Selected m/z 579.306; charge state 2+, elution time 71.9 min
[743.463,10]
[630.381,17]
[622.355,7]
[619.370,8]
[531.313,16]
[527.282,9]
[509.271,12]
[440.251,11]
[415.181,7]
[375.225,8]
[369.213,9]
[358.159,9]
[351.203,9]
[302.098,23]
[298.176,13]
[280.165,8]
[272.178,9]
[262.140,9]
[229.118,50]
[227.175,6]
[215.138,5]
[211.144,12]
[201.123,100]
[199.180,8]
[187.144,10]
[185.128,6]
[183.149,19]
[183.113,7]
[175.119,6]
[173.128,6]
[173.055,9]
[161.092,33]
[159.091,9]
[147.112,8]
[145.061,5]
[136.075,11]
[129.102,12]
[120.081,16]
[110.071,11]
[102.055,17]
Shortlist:
1. DLEPISAASLAA, 90%
Molecular formula: C50H84N12O19 | Calculated monoisotopic mass: 1156.5976 Da | Explained intensity: 46% | From protein: Proteasome subunit beta (Prosbeta4, Q9VJJ0) | Position in protein: 190-201 | Protein's organism: Drosophila melanogaster | Measured neutral mass: 1156.597 Da
Fragment ions: 161.092 -> y2; 229.118 -> b2; 358.159 -> b3; 201.123 -> a2; 280.165 -> internal PIS-H2O; 298.176 -> internal PIS; 369.213 -> internal PISA; 440.251 -> internal PISAA; 527.282 -> internal PISAAS; 102.055 -> E immonium

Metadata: Sample: Drosophila melanogaster. Proteins were subjected to digestion with trypsin. Data were collected with HCD fragmentation on Q Exactive.